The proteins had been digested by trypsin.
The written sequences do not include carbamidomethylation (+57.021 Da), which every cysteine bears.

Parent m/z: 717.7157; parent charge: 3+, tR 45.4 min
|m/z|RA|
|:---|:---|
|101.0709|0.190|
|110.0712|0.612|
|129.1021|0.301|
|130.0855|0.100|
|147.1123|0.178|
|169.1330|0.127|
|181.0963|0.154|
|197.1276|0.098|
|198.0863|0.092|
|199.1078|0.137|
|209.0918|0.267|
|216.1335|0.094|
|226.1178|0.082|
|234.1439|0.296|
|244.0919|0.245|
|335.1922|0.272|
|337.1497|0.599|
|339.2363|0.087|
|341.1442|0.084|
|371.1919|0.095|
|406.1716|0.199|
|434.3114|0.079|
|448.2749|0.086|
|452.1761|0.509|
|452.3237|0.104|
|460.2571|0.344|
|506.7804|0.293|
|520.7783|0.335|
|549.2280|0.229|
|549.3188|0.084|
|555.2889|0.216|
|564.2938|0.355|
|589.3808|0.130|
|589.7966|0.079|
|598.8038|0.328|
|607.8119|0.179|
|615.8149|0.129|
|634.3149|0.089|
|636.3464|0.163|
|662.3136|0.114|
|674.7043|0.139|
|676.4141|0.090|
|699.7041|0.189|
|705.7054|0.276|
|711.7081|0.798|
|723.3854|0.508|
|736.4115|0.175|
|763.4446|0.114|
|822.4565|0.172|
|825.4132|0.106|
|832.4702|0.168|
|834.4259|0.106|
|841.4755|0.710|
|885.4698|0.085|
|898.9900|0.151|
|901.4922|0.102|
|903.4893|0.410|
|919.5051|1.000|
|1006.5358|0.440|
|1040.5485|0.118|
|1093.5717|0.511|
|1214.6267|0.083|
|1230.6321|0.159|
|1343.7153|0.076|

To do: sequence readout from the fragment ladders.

Precursor at m/z 717.7157 and 3+, hence neutral mass 2150.125 Da.

For the y series, read from the C-terminus and start from water plus a proton (19.018):
y1 147.1123: +128.0945 = K
y2 234.1439: +87.0316 = S
y3 335.1922: +101.0483 = T
y4 448.2749: +113.0827 = L/I
y5 549.3188: +101.0439 = T
y6 636.3464: +87.0276 = S
y7 723.3854: +87.0390 = S
y8 822.4565: +99.0711 = V
y9 919.5051: +97.0486 = P
y10 1006.5358: +87.0307 = S
y11 1093.5717: +87.0359 = S
y12 1230.6321: +137.0604 = H
y13 1343.7153: +113.0832 = L/I
Remaining mass between the last y ion and MH+: 807.42 = a gap, not read here

Result: <gap 807.42>LHSSPVSSTLTSK, incomplete where a mass is shown. L = Leu or Ile.

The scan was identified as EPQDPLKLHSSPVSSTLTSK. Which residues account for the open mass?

The gap of 807.42 is EPQDPLK, calculated 807.413.
Total: 2150.122 Da calculated, 2150.125 Da from the precursor.

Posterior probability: 99%
Peak assignments: {"919.5051": "y9", "711.7081": "parent-H2O 3+", "841.4755": "y16 2+", "110.0712": "H immonium", "337.1497": "b3-H2O", "1093.5717": "y11", "452.1761": "b4-H2O", "723.3854": "y7", "1006.5358": "y10", "903.4893": "b8-H2O", "564.2938": "b10-H2O 2+", "460.2571": "y9 2+", "520.7783": "b9-H2O 2+", "129.1021": "y1-H2O", "234.1439": "y2", "335.1922": "y3", "209.0918": "b2-H2O", "244.0919": "internal QD", "549.2280": "b5-H2O", "101.0709": "Q immonium", "607.8119": "b11-H2O 2+", "147.1123": "y1", "736.4115": "y14 2+", "822.4565": "y8", "832.4702": "y16-H2O 2+", "636.3464": "y6", "1230.6321": "y12", "898.9900": "y17 2+", "674.7043": "y19 3+", "199.1078": "a2", "589.3808": "internal PLKLH", "615.8149": "y12 2+", "169.1330": "internal PV-CO", "1040.5485": "b9-H2O", "662.3136": "b6-H2O", "452.3237": "internal PLKL", "901.4922": "y9-H2O", "130.0855": "y1-NH3", "197.1276": "internal PV", "371.1919": "internal SSPV", "216.1335": "y2-H2O", "676.4141": "internal PLKLHS", "339.2363": "internal PLK", "448.2749": "y4", "549.3188": "y5", "341.1442": "internal PQD", "1214.6267": "b11-H2O", "226.1178": "internal PQ", "1343.7153": "y13"}